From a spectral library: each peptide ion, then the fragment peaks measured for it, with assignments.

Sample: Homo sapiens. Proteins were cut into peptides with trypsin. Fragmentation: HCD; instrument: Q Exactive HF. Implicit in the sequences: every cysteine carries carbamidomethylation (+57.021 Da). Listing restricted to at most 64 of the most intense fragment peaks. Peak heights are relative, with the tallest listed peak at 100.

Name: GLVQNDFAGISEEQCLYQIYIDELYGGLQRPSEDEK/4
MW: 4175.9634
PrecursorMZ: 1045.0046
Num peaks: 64
292.128 24 YQ internal
405.214 8 LYQ internal
474.184 8 SEEQ internal
531.297 9
565.240 9 QCLY internal
634.217 8
689.839 8 y(12)²⁺
704.303 30 y(6)
705.319 9
746.351 9
757.341 8 b(7)-NH3
810.892 21 y(14)²⁺
827.409 8 b(8)-H2O
829.397 8
845.417 18 b(8)
848.393 25
859.431 8
860.415 16 y(7)
868.414 25 y(15)²⁺
885.400 13 b(9)-NH3
902.457 13
924.957 29 y(16)²⁺
925.450 36
933.783 7
971.447 7 y(8)-NH3
988.482 16 y(8)
997.496 15 b(10)-H2O
998.492 15 b(10)-NH3
1006.488 62 y(17)²⁺
1006.984 100 y(17)²⁺ iso1
1008.465 8
1015.513 34 b(10)
1063.035 33 y(18)²⁺
1063.524 59
1073.562 16
1090.519 7
1118.536 26 y(19)-NH3²⁺
1119.052 33
1127.052 26 y(19)²⁺
1127.560 41 y(19)²⁺ iso1
1158.570 17 y(10)
1208.591 43 y(20)²⁺
1210.073 28
1215.593 66 y(11)
1265.129 29 y(21)²⁺
1265.613 27
1345.162 18 y(22)²⁺
1345.638 28
1378.651 39 y(12)
1401.164 8
1409.680 8
1474.691 16 y(13)-NH3
1491.746 16 y(13)
1492.740 16 y(13) iso1
1581.733 20 y(26)²⁺
1620.779 17 y(14)
1621.788 23 y(14) iso1
1735.808 20 y(15)
1736.837 43
1737.811 21
1849.863 12
1850.900 8
2011.938 14 y(17)
2012.955 22 y(17) iso1
Reliability: 99%

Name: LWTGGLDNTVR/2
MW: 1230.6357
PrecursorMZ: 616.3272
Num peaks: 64
86.097 75 L/I immonium
101.071 4
102.055 5
110.072 16
112.087 3 R-NH3 immonium
113.108 6
120.081 15
129.102 19
130.065 27
131.082 3 TG-CO internal
132.081 11
133.043 3
136.076 7
141.102 73
143.118 4
147.113 5
155.082 3
157.134 4
158.093 4 y(1)-NH3
159.077 5 TG internal
159.092 26 W immonium
169.134 5
170.059 3
171.076 2
173.129 3 TV-CO internal
175.119 32 y(1)
183.113 4 TV-H2O internal
185.165 3
187.087 24
197.129 5
198.087 4 NT-H2O internal
201.123 4 TV internal
216.098 4 NT internal
226.118 3
227.154 4
271.107 3
272.176 39 a(2)
274.187 4 y(2)
284.161 3
300.171 24 b(2)
372.191 3
374.252 3
457.739 4 y(9)-H2O²⁺
486.247 5
489.278 26 y(4)
497.319 6
502.747 5
542.266 11
542.775 5
551.279 3
587.283 3 y(5)-NH3
604.305 13 y(5)
717.388 5 y(6)
774.409 12 y(7)
806.520 7
831.431 44 y(8)
888.458 6
889.448 4
914.462 5 y(9)-H2O
915.447 5 y(9)-NH3
932.479 100 y(9)
942.457 3
1084.561 3
1118.563 3 y(10)
Reliability: 99%

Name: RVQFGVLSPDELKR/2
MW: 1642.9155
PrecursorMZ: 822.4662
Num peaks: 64
120.081 65 F immonium
129.102 34
130.087 11
136.076 9
147.113 20
165.102 33
175.119 65 y(1)
201.123 8
215.139 8
217.133 8
234.145 13
242.081 8
243.134 10
258.145 10
259.108 23
276.134 79
321.177 26
389.219 10
390.212 16
397.163 9
415.172 16
416.298 18 y(3)
429.246 31
545.341 56 y(4)
553.274 39
565.298 65
615.348 7
651.271 10
668.301 11
668.462 8
680.337 8
687.390 9 b(6)
690.322 25
724.381 19
751.340 15
752.324 11
768.712 9
781.688 8
792.455 8
800.484 9 b(7)
805.452 10
813.466 17 precursor-H2O²⁺
813.953 90 precursor-NH3²⁺
814.454 100 precursor-NH3²⁺ iso1
844.451 9 y(7)
864.420 30
887.506 12 b(8)
935.490 7
957.538 7 y(8)
963.496 10
964.494 10
993.464 29
1064.505 27
1078.516 77
1082.569 11 b(10)-NH3
1099.590 50 b(10)
1113.633 8 y(10)
1151.535 54
1228.633 14 b(11)
1229.640 15 b(11) iso1
1264.617 45
1469.808 25 b(13)
1470.809 28 y(13)-NH3
1488.807 8
Reliability: 99%

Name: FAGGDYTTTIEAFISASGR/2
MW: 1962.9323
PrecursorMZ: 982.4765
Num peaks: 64
136.076 25 Y immonium
158.092 4 y(1)-NH3
175.119 13 y(1)
185.092 8
191.117 22 a(2)
213.086 10
219.113 27 b(2)
227.102 4
230.077 7 GGD internal
232.141 4 y(2)
301.114 19 AGGD internal
312.156 13
319.172 10 y(3)
337.153 4
345.214 14
365.145 7
390.208 12 y(4)
402.176 9
403.163 10
430.172 11 b(5)-H2O
436.183 4
448.182 25 b(5)
464.177 4
476.177 4
477.242 57 y(5)
494.190 4
531.217 10
549.233 4
566.228 10
583.249 10
590.327 26 y(6)
619.355 4
694.281 11 b(7)-H2O
737.394 36 y(7)
784.433 24
795.339 4
808.431 60 y(8)
852.530 7
861.460 4
869.425 10
874.324 12
919.464 10 y(9)-H2O
937.473 100 y(9)
992.556 4
1047.519 4
1050.555 59 y(10)
1052.578 14
1133.596 8 y(11)-H2O
1151.605 69 y(11)
1208.637 9
1218.652 22
1234.639 7 y(12)-H2O
1243.610 13
1252.654 93 y(12)
1290.653 4
1291.668 4
1317.711 5
1335.687 9 y(13)-H2O
1353.703 73 y(13)
1516.761 31 y(14)
1631.791 11 y(15)
1689.811 4
1745.828 8 y(17)
1746.828 13 y(17) iso1
Reliability: 99%

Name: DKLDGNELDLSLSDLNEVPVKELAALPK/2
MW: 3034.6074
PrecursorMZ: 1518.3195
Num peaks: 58
244.166 25 y(2)
323.173 5
357.250 6 y(3)
428.285 7 y(4)
472.241 8 b(4)
499.321 6 y(5)
513.308 7
612.406 5 y(6)
626.291 6
626.384 29
638.386 15 PVKELA internal
643.303 6 b(6)
709.422 52
741.451 5 y(7)
754.337 6 b(7)-H2O
772.350 6 b(7)
822.509 100
840.997 7
868.406 6 b(8)-NH3
869.550 7 y(8)
885.433 22 b(8)
982.455 8 b(9)-H2O
1000.465 53 b(9)
1065.661 61 y(10)
1096.502 6 b(10)-NH3
1113.549 20 b(10)
1164.737 7 y(11)
1200.578 7 b(11)
1205.647 7
1282.680 16 y(24)²⁺
1283.202 30
1313.646 7 b(12)
1314.653 12
1340.689 17
1389.706 7
1390.171 7
1397.237 24
1461.805 15
1509.827 37 precursor-NH3²⁺
1510.307 43
1510.786 26
1515.714 15 b(14)
1516.714 19 b(14) iso1
1520.891 16 y(14)
1521.902 21 y(14) iso1
1628.806 7 b(15)
1722.963 19 y(16)
1923.095 19 y(18)
1924.061 16
1953.914 14 b(18)-NH3
1971.000 26
1971.973 47
1972.952 19
2036.181 16 y(19)
2151.154 7 y(20)
2152.211 20
2609.384 8
2663.298 7
Reliability: 99%